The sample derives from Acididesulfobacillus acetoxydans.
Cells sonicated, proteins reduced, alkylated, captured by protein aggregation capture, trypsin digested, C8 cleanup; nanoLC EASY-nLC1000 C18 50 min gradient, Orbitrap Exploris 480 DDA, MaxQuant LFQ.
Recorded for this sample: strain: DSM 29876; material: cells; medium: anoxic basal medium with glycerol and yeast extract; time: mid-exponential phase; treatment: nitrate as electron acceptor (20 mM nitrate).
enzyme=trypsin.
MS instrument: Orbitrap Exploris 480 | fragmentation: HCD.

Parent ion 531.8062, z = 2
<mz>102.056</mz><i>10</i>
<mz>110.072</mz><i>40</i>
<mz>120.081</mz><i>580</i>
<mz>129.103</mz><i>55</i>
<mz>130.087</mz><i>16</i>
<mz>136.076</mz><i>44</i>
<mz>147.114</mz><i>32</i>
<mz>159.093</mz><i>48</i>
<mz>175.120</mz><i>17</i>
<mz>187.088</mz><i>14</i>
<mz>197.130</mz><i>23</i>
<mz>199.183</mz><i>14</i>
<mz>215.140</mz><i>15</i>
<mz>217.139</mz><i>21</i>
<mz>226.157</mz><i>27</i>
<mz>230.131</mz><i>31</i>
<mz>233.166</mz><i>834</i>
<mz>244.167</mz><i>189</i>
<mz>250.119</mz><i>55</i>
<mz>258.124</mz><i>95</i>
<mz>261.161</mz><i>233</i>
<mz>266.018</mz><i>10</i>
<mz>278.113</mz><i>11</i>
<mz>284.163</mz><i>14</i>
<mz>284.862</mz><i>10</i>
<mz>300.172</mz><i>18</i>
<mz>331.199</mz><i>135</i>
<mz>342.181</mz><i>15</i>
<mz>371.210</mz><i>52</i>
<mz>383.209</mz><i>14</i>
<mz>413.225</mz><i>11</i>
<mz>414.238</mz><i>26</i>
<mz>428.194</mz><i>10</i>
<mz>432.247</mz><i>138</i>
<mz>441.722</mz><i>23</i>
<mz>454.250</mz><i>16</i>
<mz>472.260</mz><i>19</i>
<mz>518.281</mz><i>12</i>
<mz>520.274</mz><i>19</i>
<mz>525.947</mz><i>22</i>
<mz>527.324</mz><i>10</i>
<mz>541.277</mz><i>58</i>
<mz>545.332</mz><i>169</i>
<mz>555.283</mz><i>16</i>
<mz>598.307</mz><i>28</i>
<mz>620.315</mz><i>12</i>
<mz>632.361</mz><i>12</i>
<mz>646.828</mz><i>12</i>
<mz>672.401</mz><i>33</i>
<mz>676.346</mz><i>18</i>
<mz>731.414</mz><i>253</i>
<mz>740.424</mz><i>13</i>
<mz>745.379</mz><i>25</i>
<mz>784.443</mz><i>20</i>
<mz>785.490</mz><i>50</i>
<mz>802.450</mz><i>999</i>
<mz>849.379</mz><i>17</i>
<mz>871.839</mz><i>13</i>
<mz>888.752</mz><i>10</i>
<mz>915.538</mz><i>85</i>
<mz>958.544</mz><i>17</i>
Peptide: FIAWLTSPK, probability 0.99
Mods: none
Theoretical neutral mass: 1061.5910 Da
Share of listed intensity explained: 85%
Backbone bonds with an ion: 8 of 8
Neutral mass: 1061.598 Da
Residues the ladder does not order: none
What each peak is: 802.450 [y7]; 233.166 [a2]; 120.081 [Imm-F]; 731.414 [y6]; 261.161 [b2]; 244.167 [y2]; 545.332 [y5]; 432.247 [y4]; 331.199 [y3]; 258.124 [AW internal]; 915.538 [y8]; 129.103 [y1-18]; 371.210 [IAW internal]; 159.093 [Imm-W]; 147.114 [y1]; 230.131 [AW-28 internal]; 226.157 [y2-18]; 414.238 [y4-18]; 197.130 [LT-18 internal]; 784.443 [y7-18]; 472.260 [AWLT internal]; 300.172 [WL internal]; 130.087 [y1-17]; 215.140 [LT internal]; 518.281 [b4]; 527.324 [y5-18]